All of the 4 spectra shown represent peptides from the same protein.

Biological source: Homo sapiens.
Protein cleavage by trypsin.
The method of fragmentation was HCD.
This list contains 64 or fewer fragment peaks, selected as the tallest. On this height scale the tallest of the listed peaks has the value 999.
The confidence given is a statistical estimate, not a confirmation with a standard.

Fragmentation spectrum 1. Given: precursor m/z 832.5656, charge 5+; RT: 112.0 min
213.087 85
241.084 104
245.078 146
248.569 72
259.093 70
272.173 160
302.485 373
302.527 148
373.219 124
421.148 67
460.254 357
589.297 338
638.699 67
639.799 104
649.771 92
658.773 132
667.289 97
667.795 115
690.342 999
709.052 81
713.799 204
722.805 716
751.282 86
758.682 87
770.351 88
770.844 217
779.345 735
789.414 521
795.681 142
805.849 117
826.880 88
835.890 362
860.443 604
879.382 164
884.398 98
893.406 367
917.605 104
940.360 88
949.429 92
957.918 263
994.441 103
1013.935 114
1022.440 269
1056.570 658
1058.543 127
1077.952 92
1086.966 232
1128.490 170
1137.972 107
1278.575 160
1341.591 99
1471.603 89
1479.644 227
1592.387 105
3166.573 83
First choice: EGDKEEDHAGTFQIIDEEETQFMSNC(+119.00)PVAVTESTPR
How sure: 90%
Fragment ions:
ion	m/z
int(EE-H2O)	241.08
int(ED)	245.08
int(EE)	259.09
y(2)	272.17
y(3)	373.22
y(4)	460.25
y(5)	589.30
y(11)++	639.80
b(12)-H2O++	649.77
b(12)++	658.77
y(6)	690.34
b(13)-H2O++	713.80
b(13)++	722.81
b(14)-H2O++	770.35
b(14)-NH3++	770.84
b(14)++	779.35
y(7)	789.41
y(14)++	805.85
b(15)-H2O++	826.88
b(15)++	835.89
y(8)	860.44
y(15)++	879.38
b(16)-H2O++	884.40
b(16)++	893.41
b(8)	940.36
b(17)++	957.92
b(18)-NH3++	1013.94
b(18)++	1022.44
y(10)	1056.57
b(19)-H2O++	1077.95
b(19)++	1086.97
b(20)-H2O++	1128.49
y(11)	1278.58
y(13)	1479.64

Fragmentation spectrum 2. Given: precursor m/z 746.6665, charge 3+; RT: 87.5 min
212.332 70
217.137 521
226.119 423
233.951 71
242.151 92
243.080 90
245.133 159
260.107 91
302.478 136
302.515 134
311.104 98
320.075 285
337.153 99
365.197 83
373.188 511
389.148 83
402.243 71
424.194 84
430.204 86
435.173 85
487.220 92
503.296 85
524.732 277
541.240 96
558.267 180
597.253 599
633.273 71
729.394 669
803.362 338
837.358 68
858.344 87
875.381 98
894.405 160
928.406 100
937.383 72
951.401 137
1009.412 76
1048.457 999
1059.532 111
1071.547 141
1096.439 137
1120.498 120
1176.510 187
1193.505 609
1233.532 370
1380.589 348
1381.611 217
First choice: MIQMEPQFGGAPC(+119.00)PETVQR
How sure: 90%
Fragment ions:
ion	m/z
a(2)	217.14
int(PQ)	226.12
int(IQ)	242.15
b(2)	245.13
int(QM)	260.11
int(PC(+119.00))	320.08
y(6)++	365.20
b(3)	373.19
int(QME)	389.15
y(3)	402.24
int(PQFG)	430.20
y(4)	503.30
y(8)++	524.73
int(PQFGGA)	558.27
b(5)	633.27
y(6)	729.39
y(14)++	803.36
y(7)	951.40
y(8)	1048.46
y(10)	1176.51
y(11)	1233.53
y(12)	1380.59

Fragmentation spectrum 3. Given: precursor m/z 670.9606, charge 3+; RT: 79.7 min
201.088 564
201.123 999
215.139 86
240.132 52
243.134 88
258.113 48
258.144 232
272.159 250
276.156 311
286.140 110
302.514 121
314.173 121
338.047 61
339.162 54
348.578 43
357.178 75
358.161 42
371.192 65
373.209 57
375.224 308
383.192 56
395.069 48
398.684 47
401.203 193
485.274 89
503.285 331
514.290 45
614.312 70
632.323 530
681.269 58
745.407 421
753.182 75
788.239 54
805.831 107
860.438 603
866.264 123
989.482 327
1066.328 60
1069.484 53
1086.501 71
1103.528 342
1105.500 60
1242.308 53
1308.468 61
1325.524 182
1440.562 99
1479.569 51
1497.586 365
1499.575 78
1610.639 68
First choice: SLAELGDC(+119.00)NEDLEQVEK
How sure: 90%
Fragment ions:
ion	m/z
int(AE)	201.09
b(2)	201.12
int(EL-CO)	215.14
int(EL)	243.13
y(2)-H2O	258.14
b(3)	272.16
y(2)	276.16
int(LGD)	286.14
int(LAE)	314.17
int(DC(+119.00))	338.05
int(EQV)	357.18
int(EDL)	358.16
int(LEQ)	371.19
y(6)++	373.21
y(3)	375.22
b(4)-H2O	383.19
int(GDC(+119.00))	395.07
b(4)	401.20
y(4)-H2O	485.27
y(4)	503.29
b(5)	514.29
y(5)-H2O	614.31
y(5)	632.32
y(6)	745.41
y(13)++	805.83
y(7)	860.44
y(8)	989.48
y(9)-NH3	1086.50
y(9)	1103.53
y(10)	1325.52
y(11)	1440.56
y(12)-H2O	1479.57
y(12)	1497.59
y(13)	1610.64

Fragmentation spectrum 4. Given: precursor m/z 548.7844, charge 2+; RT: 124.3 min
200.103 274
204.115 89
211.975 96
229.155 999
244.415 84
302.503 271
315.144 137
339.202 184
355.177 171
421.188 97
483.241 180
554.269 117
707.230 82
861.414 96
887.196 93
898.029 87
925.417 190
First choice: AQWPAWQPL
How sure: 99%
Fragment ions:
ion	m/z
b(2)	200.10
y(2)	229.16
int(QW)	315.14
y(3)-H2O	339.20
int(WPA)	355.18
b(4)	483.24
b(5)	554.27

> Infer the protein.
Spondin-1 (SPON1, Q9HCB6).

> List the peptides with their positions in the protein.
EGDKEEDHAGTFQIIDEEETQFMSNCPVAVTESTPR (103-138), AQWPAWQPL (287-295), SLAELGDCNEDLEQVEK (643-659), MIQMEPQFGGAPCPETVQR (694-712).

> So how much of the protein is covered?
The peptides include 81 of the 807 residues of the protein (10%).